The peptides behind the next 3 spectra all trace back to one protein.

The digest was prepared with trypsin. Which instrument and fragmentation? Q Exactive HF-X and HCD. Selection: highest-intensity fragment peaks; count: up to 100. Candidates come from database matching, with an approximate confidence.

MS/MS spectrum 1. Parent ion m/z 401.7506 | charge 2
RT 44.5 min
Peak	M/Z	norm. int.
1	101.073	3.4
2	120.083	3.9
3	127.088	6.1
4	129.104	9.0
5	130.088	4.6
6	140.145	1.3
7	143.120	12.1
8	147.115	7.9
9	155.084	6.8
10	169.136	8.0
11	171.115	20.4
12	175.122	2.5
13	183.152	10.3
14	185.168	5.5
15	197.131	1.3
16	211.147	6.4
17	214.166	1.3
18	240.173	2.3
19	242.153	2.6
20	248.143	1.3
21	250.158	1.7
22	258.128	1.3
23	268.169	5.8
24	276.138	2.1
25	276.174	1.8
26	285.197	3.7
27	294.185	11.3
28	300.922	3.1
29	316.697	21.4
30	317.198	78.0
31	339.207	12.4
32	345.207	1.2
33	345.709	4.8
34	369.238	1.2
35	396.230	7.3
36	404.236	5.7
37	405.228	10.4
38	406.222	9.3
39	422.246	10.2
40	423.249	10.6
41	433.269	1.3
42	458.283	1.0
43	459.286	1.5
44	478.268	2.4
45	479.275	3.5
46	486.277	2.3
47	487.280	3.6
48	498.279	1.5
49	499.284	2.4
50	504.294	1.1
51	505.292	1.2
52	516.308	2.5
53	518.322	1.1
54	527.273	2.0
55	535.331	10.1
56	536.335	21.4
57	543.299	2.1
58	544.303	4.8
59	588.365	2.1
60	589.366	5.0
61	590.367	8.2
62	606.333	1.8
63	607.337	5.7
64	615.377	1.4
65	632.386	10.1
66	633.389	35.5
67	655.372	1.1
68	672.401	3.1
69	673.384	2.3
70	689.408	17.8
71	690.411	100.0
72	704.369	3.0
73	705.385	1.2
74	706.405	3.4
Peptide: IGPLQFK, 99%
Peaks accounted for: 316.697 (y5 2+), 171.115 (b2), 689.408 (y6), 339.207 (int. PLQ), 143.120 (a2), 294.185 (y2), 422.246 (y3), 535.331 (y4), 632.386 (y5), 129.104 (y1-H2O), 147.115 (y1), 396.230 (int. GPLQ), 268.169 (b3), 404.236 (y3-H2O), 130.088 (y1-NH3), 120.083 (immonium F), 101.073 (immonium Q), 240.173 (a3), 486.277 (int. PLQF), 276.174 (y2-H2O), 250.158 (b3-H2O), 345.207 (y6 2+)

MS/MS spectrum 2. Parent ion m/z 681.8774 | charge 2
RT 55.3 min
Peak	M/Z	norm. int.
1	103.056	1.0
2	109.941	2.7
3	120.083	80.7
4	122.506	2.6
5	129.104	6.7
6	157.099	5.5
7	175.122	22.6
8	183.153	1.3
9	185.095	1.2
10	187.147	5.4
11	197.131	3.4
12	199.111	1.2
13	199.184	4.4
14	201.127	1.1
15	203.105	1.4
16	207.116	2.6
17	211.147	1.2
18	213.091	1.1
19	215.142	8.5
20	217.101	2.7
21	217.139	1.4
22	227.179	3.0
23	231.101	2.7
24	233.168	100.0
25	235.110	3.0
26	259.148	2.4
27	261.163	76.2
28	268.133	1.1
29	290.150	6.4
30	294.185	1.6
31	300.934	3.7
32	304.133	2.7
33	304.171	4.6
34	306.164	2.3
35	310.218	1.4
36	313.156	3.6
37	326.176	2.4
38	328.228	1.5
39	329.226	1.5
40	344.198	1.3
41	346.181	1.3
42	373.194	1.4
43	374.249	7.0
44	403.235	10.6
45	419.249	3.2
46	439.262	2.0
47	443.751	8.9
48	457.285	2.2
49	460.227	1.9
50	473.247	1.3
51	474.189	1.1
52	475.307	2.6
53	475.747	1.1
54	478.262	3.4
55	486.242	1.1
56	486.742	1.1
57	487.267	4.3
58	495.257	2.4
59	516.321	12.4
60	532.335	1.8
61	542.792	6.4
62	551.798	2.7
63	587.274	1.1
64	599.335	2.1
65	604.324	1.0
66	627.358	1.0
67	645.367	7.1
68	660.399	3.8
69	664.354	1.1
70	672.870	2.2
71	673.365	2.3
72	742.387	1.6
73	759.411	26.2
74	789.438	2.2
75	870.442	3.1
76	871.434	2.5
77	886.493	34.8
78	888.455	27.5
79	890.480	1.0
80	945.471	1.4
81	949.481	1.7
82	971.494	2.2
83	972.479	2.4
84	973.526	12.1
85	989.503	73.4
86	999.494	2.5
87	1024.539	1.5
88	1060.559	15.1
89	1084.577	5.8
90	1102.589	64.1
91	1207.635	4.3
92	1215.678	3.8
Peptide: FLLTENELLDR, 99%
Peaks accounted for: 233.168 (a2), 120.083 (immonium F), 261.163 (b2), 989.503 (y8), 1102.589 (y9), 888.455 (y7), 759.411 (y6), 175.122 (y1), 516.321 (y4), 403.235 (y3), 215.142 (int. LT), 645.367 (y5), 374.249 (b3), 290.150 (y2), 542.792 (y9-H2O 2+), 1084.577 (y9-H2O), 187.147 (int. LT-CO), 199.184 (int. LL-CO), 1215.678 (y10), 197.131 (int. LT-H2O), 870.442 (y7-H2O), 227.179 (int. LL), 551.798 (y9 2+), 231.101 (int. TE), 871.434 (y7-NH3), 972.479 (y8-NH3), 495.257 (y8 2+), 673.365 (parent-NH3 2+), 971.494 (y8-H2O), 672.870 (parent-H2O 2+), 457.285 (b4-H2O), 599.335 (y10-H2O 2+), 742.387 (y6-NH3), 328.228 (int. LLT), 310.218 (int. LLT-H2O), 203.105 (int. TE-CO), 486.742 (y8-NH3 2+), 213.091 (int. TE-H2O), 474.189 (int. TENE), 627.358 (y5-H2O)

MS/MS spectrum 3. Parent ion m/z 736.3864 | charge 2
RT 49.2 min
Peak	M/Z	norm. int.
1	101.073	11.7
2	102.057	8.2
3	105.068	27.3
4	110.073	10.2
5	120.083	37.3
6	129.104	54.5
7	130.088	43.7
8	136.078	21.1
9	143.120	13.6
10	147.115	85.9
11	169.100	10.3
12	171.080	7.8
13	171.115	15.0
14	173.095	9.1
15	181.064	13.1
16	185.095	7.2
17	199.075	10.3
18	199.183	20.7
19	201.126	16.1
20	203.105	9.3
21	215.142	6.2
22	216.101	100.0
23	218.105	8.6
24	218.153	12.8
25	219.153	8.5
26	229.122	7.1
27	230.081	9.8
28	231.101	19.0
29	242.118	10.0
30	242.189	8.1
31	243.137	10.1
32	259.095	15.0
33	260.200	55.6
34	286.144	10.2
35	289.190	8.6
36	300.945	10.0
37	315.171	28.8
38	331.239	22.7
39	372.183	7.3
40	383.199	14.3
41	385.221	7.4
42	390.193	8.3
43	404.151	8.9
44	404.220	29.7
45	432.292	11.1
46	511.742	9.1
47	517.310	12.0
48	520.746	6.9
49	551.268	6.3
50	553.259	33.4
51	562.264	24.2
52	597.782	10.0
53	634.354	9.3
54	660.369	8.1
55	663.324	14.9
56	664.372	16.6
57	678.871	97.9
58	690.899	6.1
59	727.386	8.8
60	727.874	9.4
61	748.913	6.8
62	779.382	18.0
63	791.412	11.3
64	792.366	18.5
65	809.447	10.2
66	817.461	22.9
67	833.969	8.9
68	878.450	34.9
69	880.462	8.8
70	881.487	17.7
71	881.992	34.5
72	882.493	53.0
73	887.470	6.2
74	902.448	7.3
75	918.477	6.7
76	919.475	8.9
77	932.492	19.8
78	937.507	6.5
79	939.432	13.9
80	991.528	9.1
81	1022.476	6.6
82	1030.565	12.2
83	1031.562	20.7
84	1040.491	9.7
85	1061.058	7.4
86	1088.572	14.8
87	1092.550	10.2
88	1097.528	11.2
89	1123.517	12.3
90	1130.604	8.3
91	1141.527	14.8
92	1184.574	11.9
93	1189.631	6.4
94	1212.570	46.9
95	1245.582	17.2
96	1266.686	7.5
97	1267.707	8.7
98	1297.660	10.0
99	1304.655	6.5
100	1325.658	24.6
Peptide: DIRYDEFTTALK, 99%
Peaks accounted for: 678.871 (y11 2+), 147.115 (y1), 260.200 (y2), 129.104 (y1-H2O), 1212.570 (b10), 130.088 (y1-NH3), 120.083 (immonium F), 1325.658 (b11), 562.264 (b9-H2O 2+), 331.239 (y3), 136.078 (immonium Y), 792.366 (b6), 201.126 (a2), 663.324 (b11 2+), 1141.527 (b9), 939.432 (b7), 1123.517 (b9-H2O), 1184.574 (a10), 432.292 (y4), 809.447 (y7), 1297.660 (a11), 597.782 (b10-H2O 2+), 1040.491 (b8), 727.874 (parent-NH3 2+), 511.742 (b8-H2O 2+), 727.386 (parent-H2O 2+), 102.057 (immonium E), 242.189 (y2-H2O), 385.221 (b3), 229.122 (b2), 520.746 (b8 2+), 1022.476 (b8-H2O)

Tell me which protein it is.
ATP-dependent zinc metalloprotease FtsH (ftsH, A0A1D2KGM4, Brochothrix thermosphacta).

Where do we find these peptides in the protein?
DIRYDEFTTALK (34-45), FLLTENELLDR (475-485), IGPLQFK (531-537).

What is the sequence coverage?
The protein has 676 residues and they cover 30 of them (4%).